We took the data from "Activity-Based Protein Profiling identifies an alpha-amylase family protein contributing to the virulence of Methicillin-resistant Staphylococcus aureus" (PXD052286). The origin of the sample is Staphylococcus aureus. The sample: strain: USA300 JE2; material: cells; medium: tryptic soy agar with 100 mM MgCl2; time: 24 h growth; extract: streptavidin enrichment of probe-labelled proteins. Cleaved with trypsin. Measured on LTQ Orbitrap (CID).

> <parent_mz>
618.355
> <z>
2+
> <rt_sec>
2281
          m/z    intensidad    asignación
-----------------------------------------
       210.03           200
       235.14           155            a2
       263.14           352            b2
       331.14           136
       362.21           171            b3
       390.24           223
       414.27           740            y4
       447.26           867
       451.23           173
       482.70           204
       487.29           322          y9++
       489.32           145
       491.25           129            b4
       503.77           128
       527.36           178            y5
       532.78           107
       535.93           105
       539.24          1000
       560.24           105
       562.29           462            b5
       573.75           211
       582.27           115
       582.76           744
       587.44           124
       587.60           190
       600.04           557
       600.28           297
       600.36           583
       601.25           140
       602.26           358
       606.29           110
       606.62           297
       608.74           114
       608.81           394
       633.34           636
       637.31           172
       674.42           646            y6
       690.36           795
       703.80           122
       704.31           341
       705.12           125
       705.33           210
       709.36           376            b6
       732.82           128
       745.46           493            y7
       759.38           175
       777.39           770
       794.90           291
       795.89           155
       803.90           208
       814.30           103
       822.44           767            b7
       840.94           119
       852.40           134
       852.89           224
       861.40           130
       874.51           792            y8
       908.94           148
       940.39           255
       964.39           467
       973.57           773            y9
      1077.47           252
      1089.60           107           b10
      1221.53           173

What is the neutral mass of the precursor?
Applying (m/z − 1.00728) × 2 yields 1234.695 Da.

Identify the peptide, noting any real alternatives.
VYVEAFIPVAK
Match confidence: almost certain
Could also be: none in contention